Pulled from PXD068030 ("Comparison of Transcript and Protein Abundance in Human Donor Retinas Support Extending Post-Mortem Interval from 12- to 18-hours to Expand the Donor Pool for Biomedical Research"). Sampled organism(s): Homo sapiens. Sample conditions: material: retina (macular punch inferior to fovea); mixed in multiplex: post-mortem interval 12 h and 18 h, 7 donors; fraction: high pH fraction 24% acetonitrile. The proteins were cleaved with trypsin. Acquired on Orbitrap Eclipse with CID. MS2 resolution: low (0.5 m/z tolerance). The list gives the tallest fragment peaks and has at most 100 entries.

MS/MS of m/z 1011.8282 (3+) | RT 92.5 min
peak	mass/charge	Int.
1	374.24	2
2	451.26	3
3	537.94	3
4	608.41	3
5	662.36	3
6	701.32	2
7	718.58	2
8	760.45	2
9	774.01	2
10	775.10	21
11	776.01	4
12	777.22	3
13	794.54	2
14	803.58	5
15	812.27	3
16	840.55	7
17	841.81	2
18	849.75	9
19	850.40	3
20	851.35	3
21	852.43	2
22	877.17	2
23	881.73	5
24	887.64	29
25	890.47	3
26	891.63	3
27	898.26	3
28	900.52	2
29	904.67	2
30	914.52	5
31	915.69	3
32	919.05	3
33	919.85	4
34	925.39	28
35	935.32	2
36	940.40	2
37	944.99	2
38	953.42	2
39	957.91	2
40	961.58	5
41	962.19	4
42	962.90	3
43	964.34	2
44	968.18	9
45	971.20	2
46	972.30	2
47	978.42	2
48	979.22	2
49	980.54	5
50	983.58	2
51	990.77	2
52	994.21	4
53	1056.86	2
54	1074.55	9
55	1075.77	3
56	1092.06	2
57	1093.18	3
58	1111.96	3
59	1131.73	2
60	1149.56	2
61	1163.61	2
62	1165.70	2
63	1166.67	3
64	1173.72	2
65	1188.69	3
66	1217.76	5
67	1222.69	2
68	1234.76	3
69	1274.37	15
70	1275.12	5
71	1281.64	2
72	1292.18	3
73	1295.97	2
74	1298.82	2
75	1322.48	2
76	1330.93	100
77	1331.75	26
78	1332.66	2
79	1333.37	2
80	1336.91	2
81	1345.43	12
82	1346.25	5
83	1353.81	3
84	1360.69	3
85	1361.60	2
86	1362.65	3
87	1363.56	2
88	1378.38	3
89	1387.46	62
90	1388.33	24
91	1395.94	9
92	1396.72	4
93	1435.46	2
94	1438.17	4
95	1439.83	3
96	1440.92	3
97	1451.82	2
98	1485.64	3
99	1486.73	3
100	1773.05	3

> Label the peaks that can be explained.
374.24 is y3 | 775.10 is b11^2+ | 803.58 is b12^2+ | 890.47 is b6 | 900.52 is y15^2+ | 925.39 is b14-H2O^2+ | 961.58 is b7 | 980.54 is y16^2+ | 1074.55 is b8 | 1092.06 is b17^2+ | 1166.67 is y10 | 1234.76 is b9 | 1274.37 is b20^2+ | 1330.93 is b21^2+ | 1362.65 is b10 | 1363.56 is b10 13C | 1387.46 is b22^2+ | 1485.64 is y13 | 1486.73 is y13 13C

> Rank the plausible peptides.
(tmtpro)-ETGANLAIC(cam)QWGFDDEANHLLLQN, almost certain